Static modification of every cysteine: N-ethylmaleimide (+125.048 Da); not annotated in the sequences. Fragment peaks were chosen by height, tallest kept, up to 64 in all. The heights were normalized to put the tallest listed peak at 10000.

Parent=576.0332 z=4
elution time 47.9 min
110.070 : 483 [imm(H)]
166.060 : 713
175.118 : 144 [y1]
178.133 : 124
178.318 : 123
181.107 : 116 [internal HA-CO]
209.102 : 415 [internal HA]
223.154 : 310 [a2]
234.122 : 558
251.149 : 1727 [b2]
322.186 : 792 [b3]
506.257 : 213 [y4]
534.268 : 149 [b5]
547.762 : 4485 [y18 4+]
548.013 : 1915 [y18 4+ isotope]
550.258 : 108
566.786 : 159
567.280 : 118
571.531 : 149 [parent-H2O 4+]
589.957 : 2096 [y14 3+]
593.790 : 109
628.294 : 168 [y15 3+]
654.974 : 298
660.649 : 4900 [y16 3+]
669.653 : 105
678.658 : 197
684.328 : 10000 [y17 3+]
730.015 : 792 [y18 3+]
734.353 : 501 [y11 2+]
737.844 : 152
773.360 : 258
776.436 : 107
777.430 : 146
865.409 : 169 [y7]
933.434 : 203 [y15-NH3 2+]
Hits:
* IHAPDSGRPWYRPFDETTR (high)
Calculated monoisotopic mass: 2300.1087 Da
Precursor mass error: -2.2 ppm
Matched intensity: 90%
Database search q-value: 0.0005
Protein: ATP-citrate synthase (FGENESH: predicted gene_11.31, A0A0K3CJ29)
Organism: Rhodotorula toruloides
Precursor neutral mass: 2300.104 Da
Stretches of unproven order: S6-R8, P9-R12, P13-D15, E16-T18

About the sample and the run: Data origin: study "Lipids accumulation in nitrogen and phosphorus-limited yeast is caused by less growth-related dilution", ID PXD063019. The study covers Yarrowia lipolytica and Rhodotorula toruloides. The sample: strain: IFO0880; material: cells; method: label-free data-dependent acquisition, Orbitrap Fusion Lumos. Digestion protease: trypsin. Spectra were acquired by HCD fragmentation.